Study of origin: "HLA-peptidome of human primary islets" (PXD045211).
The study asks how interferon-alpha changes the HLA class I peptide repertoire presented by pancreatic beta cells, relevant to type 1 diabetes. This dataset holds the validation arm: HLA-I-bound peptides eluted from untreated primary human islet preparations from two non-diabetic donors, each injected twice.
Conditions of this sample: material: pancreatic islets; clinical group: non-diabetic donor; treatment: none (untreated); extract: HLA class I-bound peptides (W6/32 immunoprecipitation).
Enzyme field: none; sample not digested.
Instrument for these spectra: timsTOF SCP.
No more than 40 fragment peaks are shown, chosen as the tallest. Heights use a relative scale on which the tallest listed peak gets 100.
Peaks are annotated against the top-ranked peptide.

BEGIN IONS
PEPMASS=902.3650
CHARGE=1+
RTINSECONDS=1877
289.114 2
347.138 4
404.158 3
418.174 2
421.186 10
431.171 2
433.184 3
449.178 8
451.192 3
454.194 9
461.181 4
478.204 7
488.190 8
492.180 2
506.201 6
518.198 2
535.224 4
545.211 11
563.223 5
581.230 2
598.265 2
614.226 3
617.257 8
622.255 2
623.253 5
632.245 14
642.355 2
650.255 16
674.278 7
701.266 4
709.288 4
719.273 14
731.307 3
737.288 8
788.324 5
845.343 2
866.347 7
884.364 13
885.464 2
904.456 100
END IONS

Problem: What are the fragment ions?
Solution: {"289.114": "GGSS internal", "421.186": "a6", "431.171": "b6-H2O", "449.178": "b6", "454.194": "y5", "478.204": "a7", "488.190": "b7-H2O", "506.201": "b7", "535.224": "a8", "545.211": "b8-H2O", "563.223": "b8", "617.257": "y6", "622.255": "a9", "632.245": "b9-H2O", "650.255": "b9", "674.278": "y7", "709.288": "a10", "719.273": "b10-H2O", "731.307": "y8", "737.288": "b10", "788.324": "y9", "845.343": "y10", "884.364": "prec-H2O"}

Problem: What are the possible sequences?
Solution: GGGGGYGGSSF
Certainty: 0.99

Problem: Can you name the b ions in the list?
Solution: b6, b7, b8, b9 and b10.